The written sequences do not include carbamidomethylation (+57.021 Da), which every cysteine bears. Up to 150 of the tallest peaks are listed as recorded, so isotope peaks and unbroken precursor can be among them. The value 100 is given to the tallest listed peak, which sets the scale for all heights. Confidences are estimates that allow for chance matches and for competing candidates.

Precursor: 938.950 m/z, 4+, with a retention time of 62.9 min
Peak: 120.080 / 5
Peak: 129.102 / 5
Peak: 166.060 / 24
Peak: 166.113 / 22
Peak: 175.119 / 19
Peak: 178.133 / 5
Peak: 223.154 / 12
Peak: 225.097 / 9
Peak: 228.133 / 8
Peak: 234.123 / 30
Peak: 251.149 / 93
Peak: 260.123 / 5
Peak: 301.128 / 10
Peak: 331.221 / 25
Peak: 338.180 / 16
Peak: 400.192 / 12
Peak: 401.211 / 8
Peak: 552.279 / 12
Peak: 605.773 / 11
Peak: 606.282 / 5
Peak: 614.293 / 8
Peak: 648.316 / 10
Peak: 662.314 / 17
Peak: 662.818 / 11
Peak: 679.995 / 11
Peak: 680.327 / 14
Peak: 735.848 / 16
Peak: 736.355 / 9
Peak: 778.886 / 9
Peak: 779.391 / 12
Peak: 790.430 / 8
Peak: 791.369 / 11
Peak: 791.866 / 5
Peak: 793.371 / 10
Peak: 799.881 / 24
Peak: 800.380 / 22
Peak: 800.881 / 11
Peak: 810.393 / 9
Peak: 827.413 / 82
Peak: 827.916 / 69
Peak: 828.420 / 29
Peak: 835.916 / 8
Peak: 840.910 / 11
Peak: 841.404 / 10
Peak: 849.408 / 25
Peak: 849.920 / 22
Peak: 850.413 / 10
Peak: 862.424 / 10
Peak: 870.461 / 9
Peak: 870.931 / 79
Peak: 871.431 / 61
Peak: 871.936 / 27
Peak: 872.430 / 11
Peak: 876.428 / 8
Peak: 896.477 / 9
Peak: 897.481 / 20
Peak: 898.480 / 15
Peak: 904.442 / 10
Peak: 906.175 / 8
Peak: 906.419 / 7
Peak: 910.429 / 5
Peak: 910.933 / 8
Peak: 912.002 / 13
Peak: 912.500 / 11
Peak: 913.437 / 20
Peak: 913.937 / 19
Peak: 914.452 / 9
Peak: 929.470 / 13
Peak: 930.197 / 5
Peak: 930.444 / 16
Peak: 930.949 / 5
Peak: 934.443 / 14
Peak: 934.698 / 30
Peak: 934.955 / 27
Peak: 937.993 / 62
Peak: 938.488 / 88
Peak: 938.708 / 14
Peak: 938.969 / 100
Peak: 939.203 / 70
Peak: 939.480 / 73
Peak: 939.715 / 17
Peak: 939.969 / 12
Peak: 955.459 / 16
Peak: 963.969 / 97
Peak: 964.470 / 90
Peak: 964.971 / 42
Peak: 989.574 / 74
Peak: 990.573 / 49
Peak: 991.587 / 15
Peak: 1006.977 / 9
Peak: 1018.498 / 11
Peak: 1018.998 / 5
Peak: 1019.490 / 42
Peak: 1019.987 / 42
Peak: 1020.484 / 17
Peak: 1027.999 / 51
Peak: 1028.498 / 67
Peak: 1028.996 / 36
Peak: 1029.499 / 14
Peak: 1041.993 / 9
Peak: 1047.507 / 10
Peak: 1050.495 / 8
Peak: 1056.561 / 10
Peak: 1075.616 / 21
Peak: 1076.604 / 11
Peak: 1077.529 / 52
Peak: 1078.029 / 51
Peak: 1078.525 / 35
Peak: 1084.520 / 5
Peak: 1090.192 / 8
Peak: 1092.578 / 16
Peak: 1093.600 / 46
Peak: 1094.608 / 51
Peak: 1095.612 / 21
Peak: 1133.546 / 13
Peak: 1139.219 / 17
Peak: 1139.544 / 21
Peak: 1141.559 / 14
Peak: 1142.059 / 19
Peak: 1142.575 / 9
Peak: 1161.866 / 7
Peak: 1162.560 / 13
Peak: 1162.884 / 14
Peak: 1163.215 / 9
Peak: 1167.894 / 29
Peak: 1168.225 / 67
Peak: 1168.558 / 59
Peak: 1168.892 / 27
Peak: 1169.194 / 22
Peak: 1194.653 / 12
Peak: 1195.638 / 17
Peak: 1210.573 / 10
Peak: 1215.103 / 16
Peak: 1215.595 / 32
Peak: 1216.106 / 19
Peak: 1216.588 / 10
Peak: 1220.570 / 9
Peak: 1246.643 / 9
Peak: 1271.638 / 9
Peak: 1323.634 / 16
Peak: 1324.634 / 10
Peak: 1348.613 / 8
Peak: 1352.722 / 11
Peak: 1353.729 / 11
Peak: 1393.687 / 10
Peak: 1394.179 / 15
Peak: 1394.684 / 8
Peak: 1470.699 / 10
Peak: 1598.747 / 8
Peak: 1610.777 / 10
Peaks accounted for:
120.080	immonium F
166.113	y2++
175.119	y1
223.154	a2
225.097	HS internal
228.133	QV internal
234.123	b4-H2O++
251.149	b2
331.221	y2
338.180	b3
605.773	b10++
614.293	b5
662.314	b11++
662.818	b11++ isotope
735.848	b12++
736.355	b12++ isotope
778.886	y14++
779.391	y14++ isotope
791.369	b13-NH3++
791.866	b13-NH3++ isotope
799.881	b13++
800.380	b13++ isotope
800.881	b13++ 2nd isotope
810.393	y21+++
827.413	y15++
827.916	y15++ isotope
828.420	y15++ 2nd isotope
840.910	b14-NH3++
841.404	b14-NH3++ isotope
849.408	y8
850.413	y8 isotope
862.424	y16-NH3++
870.931	y16++
871.431	y16++ isotope
871.936	y16++ 2nd isotope
872.430	y16++ 3rd isotope
904.442	b15-H2O++
910.429	y31++++
913.437	b15++
913.937	b15++ isotope
929.470	y24+++
934.443	parent-NH3++++
934.698	parent-NH3++++ isotope
934.955	parent-NH3++++ 2nd isotope
938.708	parent++++
955.459	y17-NH3++
963.969	y17++
964.470	y17++ isotope
964.971	y17++ 2nd isotope
1019.490	y18-NH3++
1019.987	y18-NH3++ isotope
1020.484	y18-NH3++ 2nd isotope
1027.999	y18++
1028.498	y18++ isotope
1028.996	y18++ 2nd isotope
1029.499	y18++ 3rd isotope
1077.529	y19++
1078.029	y19++ isotope
1078.525	y19++ 2nd isotope
1141.559	y20++
1142.059	y20++ isotope
1167.894	y30+++
1168.225	y30+++ isotope
1168.558	y30+++ 2nd isotope
1168.892	y30+++ 3rd isotope
1215.103	y21++
1215.595	y21++ isotope
1216.106	y21++ 2nd isotope
1271.638	y22++
1323.634	b11
1324.634	b11 isotope
1393.687	y24++
1394.179	y24++ isotope
1394.684	y24++ 2nd isotope
1470.699	b12
1598.747	b13
Peptide matches:
* LHSFESHKDEIFQVQWSPHNETILASSGTDRR at M+1 90%
Calculated monoisotopic mass: 3750.8139 Da
Share of listed intensity explained: 60%
Cleavages seen: 17 of 31
From protein: Histone-binding protein RBBP4 (RBBP4, Q09028)
Species: Homo sapiens
Observed mass: 3751.771 Da (M+1 peak)
Order not fixed by the main ion series: F4-E5, S6-K8, D9-E10, H19-L24, A25-D30

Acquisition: The sample was sourced from Homo sapiens. Proteins were subjected to digestion with trypsin. Precursor fragmentation: HCD.